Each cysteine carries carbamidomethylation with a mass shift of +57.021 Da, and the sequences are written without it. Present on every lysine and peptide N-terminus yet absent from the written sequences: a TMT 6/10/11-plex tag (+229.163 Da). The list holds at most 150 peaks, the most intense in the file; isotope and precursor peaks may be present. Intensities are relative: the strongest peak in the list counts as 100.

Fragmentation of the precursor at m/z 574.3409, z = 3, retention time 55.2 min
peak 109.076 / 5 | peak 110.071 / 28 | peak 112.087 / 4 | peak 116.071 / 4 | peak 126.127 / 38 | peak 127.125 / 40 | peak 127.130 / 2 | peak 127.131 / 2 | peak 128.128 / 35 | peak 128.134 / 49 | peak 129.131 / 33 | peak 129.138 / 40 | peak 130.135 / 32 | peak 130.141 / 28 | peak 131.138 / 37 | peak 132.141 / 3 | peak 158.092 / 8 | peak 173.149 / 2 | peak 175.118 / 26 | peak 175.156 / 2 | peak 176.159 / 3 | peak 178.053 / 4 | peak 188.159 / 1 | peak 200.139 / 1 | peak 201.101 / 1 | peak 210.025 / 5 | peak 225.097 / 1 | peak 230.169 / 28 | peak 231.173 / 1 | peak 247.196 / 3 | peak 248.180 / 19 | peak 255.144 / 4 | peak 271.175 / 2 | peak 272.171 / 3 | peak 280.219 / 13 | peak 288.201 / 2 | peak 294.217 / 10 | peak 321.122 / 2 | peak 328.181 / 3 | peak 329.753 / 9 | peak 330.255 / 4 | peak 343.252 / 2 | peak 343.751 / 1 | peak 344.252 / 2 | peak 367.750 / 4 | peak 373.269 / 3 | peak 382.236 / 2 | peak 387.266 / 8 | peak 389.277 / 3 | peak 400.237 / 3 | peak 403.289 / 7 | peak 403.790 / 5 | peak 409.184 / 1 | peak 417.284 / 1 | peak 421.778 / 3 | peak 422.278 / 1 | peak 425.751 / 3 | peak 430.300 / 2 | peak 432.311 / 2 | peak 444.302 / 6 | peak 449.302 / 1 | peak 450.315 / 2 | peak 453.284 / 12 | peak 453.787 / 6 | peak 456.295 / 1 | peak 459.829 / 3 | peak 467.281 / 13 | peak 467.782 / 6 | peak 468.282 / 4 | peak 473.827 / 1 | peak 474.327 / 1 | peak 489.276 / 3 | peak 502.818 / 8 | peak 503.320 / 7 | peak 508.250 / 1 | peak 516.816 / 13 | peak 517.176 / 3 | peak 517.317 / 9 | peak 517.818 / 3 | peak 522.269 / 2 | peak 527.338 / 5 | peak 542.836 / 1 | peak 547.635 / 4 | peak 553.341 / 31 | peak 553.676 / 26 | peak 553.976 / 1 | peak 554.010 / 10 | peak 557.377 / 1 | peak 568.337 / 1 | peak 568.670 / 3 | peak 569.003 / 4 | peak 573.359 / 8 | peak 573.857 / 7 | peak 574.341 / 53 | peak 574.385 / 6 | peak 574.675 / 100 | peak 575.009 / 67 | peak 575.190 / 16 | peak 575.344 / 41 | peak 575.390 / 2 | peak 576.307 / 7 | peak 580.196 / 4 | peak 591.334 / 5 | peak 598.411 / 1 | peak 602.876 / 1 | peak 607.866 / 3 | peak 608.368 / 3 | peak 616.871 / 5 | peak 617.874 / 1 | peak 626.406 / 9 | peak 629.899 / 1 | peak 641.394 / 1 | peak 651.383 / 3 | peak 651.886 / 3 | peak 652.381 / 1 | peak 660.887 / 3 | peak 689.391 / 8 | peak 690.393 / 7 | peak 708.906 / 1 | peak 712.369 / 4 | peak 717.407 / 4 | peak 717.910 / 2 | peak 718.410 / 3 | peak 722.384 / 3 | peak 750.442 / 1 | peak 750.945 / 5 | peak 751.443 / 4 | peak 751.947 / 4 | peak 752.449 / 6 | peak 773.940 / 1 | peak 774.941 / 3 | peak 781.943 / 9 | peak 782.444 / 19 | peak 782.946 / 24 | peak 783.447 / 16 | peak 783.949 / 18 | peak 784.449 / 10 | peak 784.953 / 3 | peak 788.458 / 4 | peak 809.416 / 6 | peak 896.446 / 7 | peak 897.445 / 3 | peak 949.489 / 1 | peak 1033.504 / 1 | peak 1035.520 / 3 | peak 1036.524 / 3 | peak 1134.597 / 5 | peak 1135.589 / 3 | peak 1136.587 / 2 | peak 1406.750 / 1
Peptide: KVSCVLSSNLR [0.99]
Chemical formula: C68[13C]8H135N19[15N]2O21S | Calculated monoisotopic mass: 1720.0071 Da | Intensity explained: 60% | Bond coverage: 9 of 10 | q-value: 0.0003 | Protein match: Anaphase-promoting complex subunit 4 (Anapc4, Q91W96) | Residues: 729-739 | Neutral mass: 1720.001 Da | Residues the ladder does not order: S8-N9
Ions assigned: imm(R-17) 112.087, tag reporter 126.127, tag reporter 127.125, tag reporter 127.130, tag reporter 127.131, tag reporter 128.128, tag reporter 128.134, tag reporter 129.131, tag reporter 129.138, tag reporter 130.135, tag reporter 130.141, tag reporter 131.138, tag reporter isotope 132.141, y1-17 158.092, y1 175.118, cleaved tag 230.169, cleaved tag isotope 231.173, y2-17 271.175, y2 288.201, b1^2+ 294.217, b3^2+ 387.266, b4^2+ 467.281, b4^2+ isotope 467.782, b4^2+ 2nd isotope 468.282, y4 489.276, b5^2+ 516.816, b5^2+ isotope 517.317, b5^2+ 2nd isotope 517.818, precursor-18^3+ 568.337, precursor-17^3+ 568.670, precursor-17^3+ isotope 569.003, precursor^3+ 574.341, precursor^3+ isotope 574.675, precursor^3+ 2nd isotope 575.009, precursor^3+ 3rd isotope 575.344, y5 576.307, b7-18^2+ 607.866, b7-18^2+ isotope 608.368, b7^2+ 616.871, b8-18^2+ 651.383, b8-18^2+ isotope 651.886, b8-18^2+ 2nd isotope 652.381, y6 689.391, b9^2+ 717.407, b9^2+ isotope 717.910, b9^2+ 2nd isotope 718.410, y7 788.458, y9 1035.520, y9 isotope 1036.524, y10 1134.597

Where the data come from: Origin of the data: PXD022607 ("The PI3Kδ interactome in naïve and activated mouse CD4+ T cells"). The sample originates from Mus musculus. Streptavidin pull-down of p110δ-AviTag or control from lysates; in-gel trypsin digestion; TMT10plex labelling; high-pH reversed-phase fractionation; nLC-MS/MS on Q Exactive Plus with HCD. Sample details: material: CD4+ T cell blasts; extract: streptavidin affinity purification; mixed: p110δ-AviTag vs control pull-down, unstimulated vs TCR-stimulated. The peptides result from digestion with trypsin. The peptide ions were fragmented by HCD; the mass spectrometer was Q Exactive Plus.